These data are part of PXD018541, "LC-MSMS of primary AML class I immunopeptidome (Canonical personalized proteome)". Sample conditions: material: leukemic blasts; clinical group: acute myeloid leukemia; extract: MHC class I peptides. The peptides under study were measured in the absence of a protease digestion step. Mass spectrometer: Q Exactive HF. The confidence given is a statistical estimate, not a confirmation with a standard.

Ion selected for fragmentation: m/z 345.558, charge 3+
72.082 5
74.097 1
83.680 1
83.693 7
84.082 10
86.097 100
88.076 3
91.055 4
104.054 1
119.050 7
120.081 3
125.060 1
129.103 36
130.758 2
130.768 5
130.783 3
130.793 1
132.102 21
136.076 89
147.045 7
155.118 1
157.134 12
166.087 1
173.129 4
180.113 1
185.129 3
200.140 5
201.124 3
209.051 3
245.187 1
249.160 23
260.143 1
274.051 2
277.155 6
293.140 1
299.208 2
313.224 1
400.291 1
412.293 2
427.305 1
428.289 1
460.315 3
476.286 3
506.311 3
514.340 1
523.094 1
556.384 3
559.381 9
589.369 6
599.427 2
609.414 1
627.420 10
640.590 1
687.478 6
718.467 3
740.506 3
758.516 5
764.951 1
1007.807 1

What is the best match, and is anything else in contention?
YLAKVKSLL, 99%

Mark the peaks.
immonium V = 72.08 | immonium K-17 = 84.08 | immonium L/I = 86.10 | y1 = 132.10 | immonium Y = 136.08 | int LA-28 = 157.13 | int SL-28 = 173.13 | int LA = 185.13 | int AK = 200.14 | int SL = 201.12 | y2 = 245.19 | a2 = 249.16 | b2 = 277.16 | int AKV = 299.21 | int LAK = 313.22 | int LAKV = 412.29 | int AKVK = 427.31 | int VKSL = 428.29 | y4 = 460.32 | b4 = 476.29 | y5 = 559.38 | y6 = 687.48 | y7-18 = 740.51 | y7 = 758.52

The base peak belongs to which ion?
mz=86.097; ion=immonium L/I; description=the immonium ion of leucine or isoleucine

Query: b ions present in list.
b2 and b4.

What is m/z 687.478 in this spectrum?
The peak at m/z 687.478 is y6: the last 6 residues (KVKSLL), charge 1+.